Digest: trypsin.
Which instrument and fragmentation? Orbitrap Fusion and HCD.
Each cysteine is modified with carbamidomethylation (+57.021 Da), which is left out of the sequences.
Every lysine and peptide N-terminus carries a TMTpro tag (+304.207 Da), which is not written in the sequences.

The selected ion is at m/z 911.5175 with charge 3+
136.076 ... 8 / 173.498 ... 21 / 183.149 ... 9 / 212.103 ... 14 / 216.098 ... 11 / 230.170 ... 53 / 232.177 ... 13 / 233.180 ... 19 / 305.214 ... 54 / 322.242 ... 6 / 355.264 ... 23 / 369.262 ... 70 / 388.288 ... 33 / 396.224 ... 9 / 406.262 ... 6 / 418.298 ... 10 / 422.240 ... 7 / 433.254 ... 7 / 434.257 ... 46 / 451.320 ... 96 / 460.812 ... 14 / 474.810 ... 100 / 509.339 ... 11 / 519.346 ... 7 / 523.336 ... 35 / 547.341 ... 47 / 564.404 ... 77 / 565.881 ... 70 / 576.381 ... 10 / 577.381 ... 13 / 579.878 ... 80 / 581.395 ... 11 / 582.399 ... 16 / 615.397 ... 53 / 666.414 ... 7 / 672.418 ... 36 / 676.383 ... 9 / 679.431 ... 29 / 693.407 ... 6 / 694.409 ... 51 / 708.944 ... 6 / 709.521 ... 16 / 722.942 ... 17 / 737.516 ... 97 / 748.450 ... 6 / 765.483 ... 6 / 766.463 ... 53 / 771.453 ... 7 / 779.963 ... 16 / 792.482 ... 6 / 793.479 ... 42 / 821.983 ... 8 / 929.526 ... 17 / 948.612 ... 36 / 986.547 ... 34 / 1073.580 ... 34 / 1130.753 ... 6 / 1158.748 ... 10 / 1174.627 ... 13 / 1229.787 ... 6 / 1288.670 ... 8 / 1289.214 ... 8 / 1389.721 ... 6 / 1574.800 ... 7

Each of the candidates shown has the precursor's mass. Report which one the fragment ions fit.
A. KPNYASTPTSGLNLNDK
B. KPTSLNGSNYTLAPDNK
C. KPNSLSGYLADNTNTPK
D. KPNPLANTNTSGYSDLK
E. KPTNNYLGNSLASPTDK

D.

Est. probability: 99%
Marked peaks:
| m/z | ion |
|---|---|
| 451.32 | y1 |
| 564.40 | y2 |
| 679.43 | y3 |
| 766.46 | y4 |
| 929.53 | y5 |
| 986.55 | y6 |
| 1073.58 | y7 |
| 1174.63 | y8 |
| 1288.67 | y9 |
| 1389.72 | y10 |
| 1574.80 | y12 |
| 737.52 | b1 |
| 369.26 | b1 2+ |
| 948.61 | b3 |
| 474.81 | b3 2+ |
| 523.34 | b4 2+ |
| 1158.75 | b5 |
| 579.88 | b5 2+ |
| 1229.79 | b6 |
| 615.40 | b6 2+ |
| 672.42 | b7 2+ |
| 722.94 | b8 2+ |
| 779.96 | b9 2+ |
| 748.45 | y4-H2O |
| 771.45 | b9-NH3 2+ |
| 709.52 | a1 |
| 1130.75 | a5 |
| 212.10 | int. PN |
| 216.10 | int. NT |
| 396.22 | int. NPLA |
| 422.24 | int. PNPL |
| 136.08 | immonium Y |
| 305.21 | tag ion |